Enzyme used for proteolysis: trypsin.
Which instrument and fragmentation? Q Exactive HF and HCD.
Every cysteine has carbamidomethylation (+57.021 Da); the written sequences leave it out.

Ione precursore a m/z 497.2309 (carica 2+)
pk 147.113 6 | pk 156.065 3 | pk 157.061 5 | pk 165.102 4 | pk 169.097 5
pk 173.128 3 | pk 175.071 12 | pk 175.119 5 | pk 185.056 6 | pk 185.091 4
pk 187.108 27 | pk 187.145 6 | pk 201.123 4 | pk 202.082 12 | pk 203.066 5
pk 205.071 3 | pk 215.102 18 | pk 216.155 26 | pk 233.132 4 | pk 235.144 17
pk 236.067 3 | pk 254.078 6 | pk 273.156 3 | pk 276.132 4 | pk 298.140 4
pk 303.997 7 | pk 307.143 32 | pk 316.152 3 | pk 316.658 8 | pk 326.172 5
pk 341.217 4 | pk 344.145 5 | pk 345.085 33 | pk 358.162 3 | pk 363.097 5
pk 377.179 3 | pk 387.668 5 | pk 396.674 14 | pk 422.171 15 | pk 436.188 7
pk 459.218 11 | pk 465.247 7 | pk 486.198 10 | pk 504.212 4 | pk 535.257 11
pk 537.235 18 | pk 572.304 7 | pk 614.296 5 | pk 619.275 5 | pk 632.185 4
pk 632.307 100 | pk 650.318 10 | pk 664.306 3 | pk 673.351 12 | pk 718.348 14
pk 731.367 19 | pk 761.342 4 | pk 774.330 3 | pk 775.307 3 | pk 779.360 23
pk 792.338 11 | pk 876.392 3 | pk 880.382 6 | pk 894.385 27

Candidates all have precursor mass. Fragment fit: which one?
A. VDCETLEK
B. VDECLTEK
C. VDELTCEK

VDELTCEK, labeled C.

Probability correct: 0.99
Peak labels:
147.113: y1
187.108: a2
215.102: b2
316.152: a3
316.658: y5-H2O²⁺
344.145: b3
358.162: int DEL
436.188: y3
504.212: int ELTC
537.235: y4
632.307: y5-H2O
650.318: y5
761.342: y6-H2O
779.360: y6
894.385: y7